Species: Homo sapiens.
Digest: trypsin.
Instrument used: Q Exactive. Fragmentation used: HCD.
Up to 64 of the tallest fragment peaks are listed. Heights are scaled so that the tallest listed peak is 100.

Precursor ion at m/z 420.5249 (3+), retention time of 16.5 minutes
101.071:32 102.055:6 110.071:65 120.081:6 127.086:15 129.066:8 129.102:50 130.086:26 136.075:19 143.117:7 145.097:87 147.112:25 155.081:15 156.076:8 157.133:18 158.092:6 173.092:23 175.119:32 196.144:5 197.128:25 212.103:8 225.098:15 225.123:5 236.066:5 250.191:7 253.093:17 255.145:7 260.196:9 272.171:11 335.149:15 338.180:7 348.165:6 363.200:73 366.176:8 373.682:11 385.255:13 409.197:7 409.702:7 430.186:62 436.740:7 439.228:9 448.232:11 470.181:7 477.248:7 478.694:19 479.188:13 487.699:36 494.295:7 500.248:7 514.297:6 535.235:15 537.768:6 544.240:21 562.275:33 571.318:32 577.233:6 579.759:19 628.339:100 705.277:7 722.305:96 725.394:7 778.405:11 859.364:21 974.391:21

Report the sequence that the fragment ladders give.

The neutral mass of the precursor (m/z 420.5249, 3+) is 1258.553 Da.

In the y series, reading runs from the C-terminus and begins at water plus a proton (19.018):
y1 175.119: +156.101 = R
y2 335.149: +160.030 = C(+57.02)
y3 448.232: +113.083 = L/I
y4 562.275: +114.043 = N
y5 722.305: +160.030 = C(+57.02)
y6 859.364: +137.059 = H
y7 974.391: +115.027 = possibly D
Between the last y ion and the whole peptide (MH+): 285.17 = residues left unassigned

Partial sequence: <285.17><115.027>HC[+57.0215]NLC[+57.0215]R. L is written for L/I.

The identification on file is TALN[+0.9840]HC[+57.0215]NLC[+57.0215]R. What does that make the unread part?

TAL weighs 285.169, for the gap of 285.17.
N[+0.9840] weighs 115.027, for the gap of 115.027.
Whole peptide: calculated 1258.555 Da, measured 1258.553.

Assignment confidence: 99%
Marked peaks:
imm H	110.071
a2	145.097
b2-H2O	155.081
y1-NH3	158.092
b2	173.092
y1	175.119
internal N[+0.9840]H-CO	225.098
internal N[+0.9840]H	253.093
y2	335.149
internal LN[+0.9840]H	366.176
y6(2+)	430.186
y3	448.232
y7-NH3(2+)	479.188
y7(2+)	487.699
y8(2+)	544.240
y4	562.275
y9(2+)	579.759
y5-NH3	705.277
y5	722.305
y6	859.364
y7	974.391